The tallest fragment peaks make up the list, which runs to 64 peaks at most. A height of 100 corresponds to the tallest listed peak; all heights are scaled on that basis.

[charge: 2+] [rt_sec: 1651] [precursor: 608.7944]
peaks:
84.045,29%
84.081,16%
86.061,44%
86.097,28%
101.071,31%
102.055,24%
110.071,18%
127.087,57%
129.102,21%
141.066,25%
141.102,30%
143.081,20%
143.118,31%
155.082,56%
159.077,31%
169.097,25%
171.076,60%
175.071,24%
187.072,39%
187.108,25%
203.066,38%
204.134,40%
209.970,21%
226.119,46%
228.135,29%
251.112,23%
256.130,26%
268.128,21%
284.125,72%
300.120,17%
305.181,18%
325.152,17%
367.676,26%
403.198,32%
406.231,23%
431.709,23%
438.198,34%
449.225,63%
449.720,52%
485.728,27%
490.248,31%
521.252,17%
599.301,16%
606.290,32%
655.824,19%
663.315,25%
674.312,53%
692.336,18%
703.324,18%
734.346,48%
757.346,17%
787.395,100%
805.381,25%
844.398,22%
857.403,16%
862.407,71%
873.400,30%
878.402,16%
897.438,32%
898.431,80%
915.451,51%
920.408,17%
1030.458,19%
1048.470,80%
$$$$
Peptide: DSVQIH[Oxidation]DTTGK, 90%
Molecular formula: C49H81N15O21 | Mass error: +0.9 ppm | Cleavages seen: 8 of 10 | Taxon: Mus musculus
Peaks accounted for: 787.395 [y7], 898.431 [y8-NH3], 284.125 [b3-H2O], 449.225 [y8-H2O++], 674.312 [y6], 449.720 [y8-NH3++], 915.451 [y8], 204.134 [y2], 203.066 [b2], 897.438 [y8-H2O], 101.071 [Q immonium], 84.045 [Q-NH3 immonium], 86.097 [L/I immonium], 187.108 [y2-NH3], 175.071 [a2], 406.231 [y4], 129.102 [y1-H2O], 305.181 [y3], 110.071 [H immonium], 521.252 [y5], 84.081 [K-NH3 immonium]

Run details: Organism: Mus musculus. Sample conditions: strain: C57BL/6J; genotype: wild type; material: peritoneum; site: distant wound; treatment: surface matrix labeling with NHS-biotin and distant injury; time: 24 hours post injury; extract: streptavidin pulldown of biotin-labeled matrix. enzyme=trypsin. Run on Q Exactive HF, fragmented with HCD.